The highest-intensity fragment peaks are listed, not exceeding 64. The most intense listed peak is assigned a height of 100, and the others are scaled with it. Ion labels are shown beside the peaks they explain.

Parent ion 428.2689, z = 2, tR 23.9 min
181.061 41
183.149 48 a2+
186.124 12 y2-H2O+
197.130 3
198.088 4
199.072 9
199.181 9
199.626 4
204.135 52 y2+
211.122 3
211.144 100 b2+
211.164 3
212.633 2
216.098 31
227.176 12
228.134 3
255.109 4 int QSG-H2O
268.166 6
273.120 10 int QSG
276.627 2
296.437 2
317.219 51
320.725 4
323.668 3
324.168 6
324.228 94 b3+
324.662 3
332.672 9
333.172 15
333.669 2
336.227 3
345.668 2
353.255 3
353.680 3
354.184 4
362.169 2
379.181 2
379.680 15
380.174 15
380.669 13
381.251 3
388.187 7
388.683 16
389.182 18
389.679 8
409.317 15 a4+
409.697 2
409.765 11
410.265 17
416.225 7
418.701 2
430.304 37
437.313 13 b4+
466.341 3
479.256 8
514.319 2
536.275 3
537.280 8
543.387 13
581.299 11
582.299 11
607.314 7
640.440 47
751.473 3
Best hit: IPLLQSGK [fair]

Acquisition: Sample details: organism: Escherichia coli prey with Bdellovibrio bacteriovorus predator; strain: B. bacteriovorus HD100 Δbd0875 on E. coli S17-1; material: empty bdelloplasts enriched by Percoll gradient; genotype: predator deletion of bd0875 (MIDAS adhesin). Proteins were cut into peptides with trypsin. The spectra come from Q Exactive, and fragmentation was by HCD.